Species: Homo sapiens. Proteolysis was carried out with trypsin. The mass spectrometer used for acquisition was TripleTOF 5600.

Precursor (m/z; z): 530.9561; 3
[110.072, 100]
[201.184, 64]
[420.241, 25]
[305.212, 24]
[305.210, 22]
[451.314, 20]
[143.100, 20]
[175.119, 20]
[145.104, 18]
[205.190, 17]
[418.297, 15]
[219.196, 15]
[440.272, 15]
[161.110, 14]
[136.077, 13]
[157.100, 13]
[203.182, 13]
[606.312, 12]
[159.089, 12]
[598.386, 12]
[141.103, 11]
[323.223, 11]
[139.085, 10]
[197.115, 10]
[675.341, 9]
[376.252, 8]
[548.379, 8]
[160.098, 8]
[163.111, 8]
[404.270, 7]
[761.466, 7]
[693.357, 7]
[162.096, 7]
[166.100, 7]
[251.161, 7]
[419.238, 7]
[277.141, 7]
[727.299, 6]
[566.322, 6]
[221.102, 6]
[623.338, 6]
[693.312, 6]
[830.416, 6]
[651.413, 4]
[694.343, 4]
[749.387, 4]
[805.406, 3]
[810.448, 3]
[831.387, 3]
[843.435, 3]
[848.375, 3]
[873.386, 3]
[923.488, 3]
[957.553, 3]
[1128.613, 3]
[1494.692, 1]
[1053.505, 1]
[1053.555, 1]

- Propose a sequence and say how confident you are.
  [+304.2054]-DWSHYFK[+304.2054] [0.99]

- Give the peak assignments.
  y1 451.31; y2 598.39; b1 420.24; b2 606.31; b3 693.36; b4 830.42; b3-H2O 675.34; imm H 110.07; imm Y 136.08; imm W 159.09; whole tag 305.21

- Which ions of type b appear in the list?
  b1, b2, b3 and b4.

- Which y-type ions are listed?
  y1 and y2.

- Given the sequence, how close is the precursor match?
  The mass error is +0.8 ppm, as the calculated m/z is 530.9557.